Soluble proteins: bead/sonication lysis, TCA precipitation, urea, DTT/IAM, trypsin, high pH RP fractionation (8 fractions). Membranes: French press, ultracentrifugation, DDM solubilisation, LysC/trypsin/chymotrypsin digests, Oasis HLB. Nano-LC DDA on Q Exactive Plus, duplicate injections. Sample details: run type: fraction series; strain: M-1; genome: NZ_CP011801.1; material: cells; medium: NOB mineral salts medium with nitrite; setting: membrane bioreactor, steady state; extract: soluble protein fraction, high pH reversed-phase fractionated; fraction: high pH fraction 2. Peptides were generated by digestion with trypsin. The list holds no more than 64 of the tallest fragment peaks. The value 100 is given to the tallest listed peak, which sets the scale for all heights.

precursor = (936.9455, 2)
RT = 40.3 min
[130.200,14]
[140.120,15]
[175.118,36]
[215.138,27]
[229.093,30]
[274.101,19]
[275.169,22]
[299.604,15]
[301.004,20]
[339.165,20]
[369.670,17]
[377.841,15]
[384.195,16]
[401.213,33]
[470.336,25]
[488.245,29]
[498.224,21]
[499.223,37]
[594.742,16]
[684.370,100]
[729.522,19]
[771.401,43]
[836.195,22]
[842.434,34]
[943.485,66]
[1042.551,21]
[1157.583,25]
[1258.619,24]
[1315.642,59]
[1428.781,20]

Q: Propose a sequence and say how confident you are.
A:
1. ELNNSGTDVTASPVSPER	0.99

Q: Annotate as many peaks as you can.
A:
* 684.370 = y6
* 943.485 = y9
* 1315.642 = y13
* 771.401 = y7
* 175.118 = y1
* 842.434 = y8
* 401.213 = y3
* 229.093 = internal NN
* 488.245 = y4
* 215.138 = a2
* 1157.583 = y11
* 1258.619 = y12
* 1042.551 = y10
* 339.165 = b3-H2O
* 274.101 = internal GTD

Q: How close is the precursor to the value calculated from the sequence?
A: The m/z calculates to 936.9503, so the error is -5.2 ppm.

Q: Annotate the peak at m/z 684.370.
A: Assignment for m/z 684.370: y6, i.e. the last 6 residues (PVSPER), charge 1+.

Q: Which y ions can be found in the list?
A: y1, y3, y4, y6, y7, y8, y9, y10, y11, y12 and y13.